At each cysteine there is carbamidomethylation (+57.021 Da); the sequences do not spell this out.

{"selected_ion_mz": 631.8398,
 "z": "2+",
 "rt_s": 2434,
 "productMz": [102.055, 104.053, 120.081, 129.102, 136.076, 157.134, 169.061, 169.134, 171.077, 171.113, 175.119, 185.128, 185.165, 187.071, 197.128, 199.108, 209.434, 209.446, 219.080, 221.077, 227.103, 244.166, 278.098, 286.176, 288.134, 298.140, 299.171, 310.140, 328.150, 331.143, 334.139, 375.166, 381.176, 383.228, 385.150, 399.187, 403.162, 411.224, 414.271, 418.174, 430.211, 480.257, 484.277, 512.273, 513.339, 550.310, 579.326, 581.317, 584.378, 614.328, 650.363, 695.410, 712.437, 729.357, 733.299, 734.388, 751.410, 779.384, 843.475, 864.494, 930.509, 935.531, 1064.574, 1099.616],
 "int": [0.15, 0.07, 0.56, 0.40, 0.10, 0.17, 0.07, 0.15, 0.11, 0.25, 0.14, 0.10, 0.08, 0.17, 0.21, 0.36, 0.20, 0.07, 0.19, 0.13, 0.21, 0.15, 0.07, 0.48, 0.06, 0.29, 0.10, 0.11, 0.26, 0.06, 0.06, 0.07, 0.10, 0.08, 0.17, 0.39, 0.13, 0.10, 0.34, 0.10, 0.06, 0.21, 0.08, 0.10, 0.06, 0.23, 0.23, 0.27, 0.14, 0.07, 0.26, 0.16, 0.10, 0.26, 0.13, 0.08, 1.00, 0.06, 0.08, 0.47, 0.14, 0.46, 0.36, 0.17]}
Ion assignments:
102.055 imm. E
120.081 imm. F
157.134 int(AI-CO)
171.113 a2
175.119 y1
185.128 int(AI)
199.108 b2
227.103 int(PE)
286.176 int(AIT)
298.140 int(PEA)
310.140 b3-H2O
328.150 b3
381.176 b4-H2O
399.187 b4
411.224 int(PEAI)
480.257 y4
484.277 a5
512.273 b5
579.326 y5
581.317 y11²⁺
650.363 y6
734.388 y7-NH3
751.410 y7
864.494 y8
935.531 y9
1064.574 y10
First choice: TPEAITAVGTFR (99%)
Modified residues: none
Formula: C56H91N15O18
Monoisotopic mass: 1261.6667 Da
Share of listed intensity explained: 59%
Backbone bonds with an ion: 9 of 11
Organism: Synechocystis sp.
Stretches of unproven order: G9-F11

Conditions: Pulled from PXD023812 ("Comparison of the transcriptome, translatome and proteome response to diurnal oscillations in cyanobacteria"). The sample material stems from Synechocystis sp. PCC 6803 substr. GT-I. Conditions of this sample: strain: PCC 6803 substrain GT-I; material: cells; medium: BG-11; setting: turbidostat photobioreactor, artificial day-night light regime, 7% CO2. Digestion protease: trypsin. Fragmentation by HCD; spectra measured on Q Exactive HF.